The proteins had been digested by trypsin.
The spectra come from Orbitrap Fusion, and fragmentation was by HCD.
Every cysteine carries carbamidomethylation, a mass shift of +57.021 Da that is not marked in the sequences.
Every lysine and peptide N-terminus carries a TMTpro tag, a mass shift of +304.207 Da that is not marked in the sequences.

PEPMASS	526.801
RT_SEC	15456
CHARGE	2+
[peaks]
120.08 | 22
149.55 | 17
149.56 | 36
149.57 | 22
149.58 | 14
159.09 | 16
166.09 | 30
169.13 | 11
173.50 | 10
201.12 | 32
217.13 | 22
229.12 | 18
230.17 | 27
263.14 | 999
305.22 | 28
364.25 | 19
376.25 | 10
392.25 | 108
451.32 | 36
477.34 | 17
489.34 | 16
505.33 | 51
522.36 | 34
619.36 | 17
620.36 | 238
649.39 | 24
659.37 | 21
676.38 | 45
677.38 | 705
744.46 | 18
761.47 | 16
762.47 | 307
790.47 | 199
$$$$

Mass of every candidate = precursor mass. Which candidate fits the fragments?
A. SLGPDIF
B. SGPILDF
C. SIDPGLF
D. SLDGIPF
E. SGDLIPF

D fits best.

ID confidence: confident
Annotated peaks:
ion	m/z
y2	263.14
b4	677.38
a5	762.47
b3	620.36
b5	790.47
b1	392.25
b2	505.33
internal LD-CO	201.12
y1	166.09
intact tag	305.22
a4	649.39
immonium F	120.08
b4-H2O	659.37
a1	364.25
internal LD	229.12
a2	477.34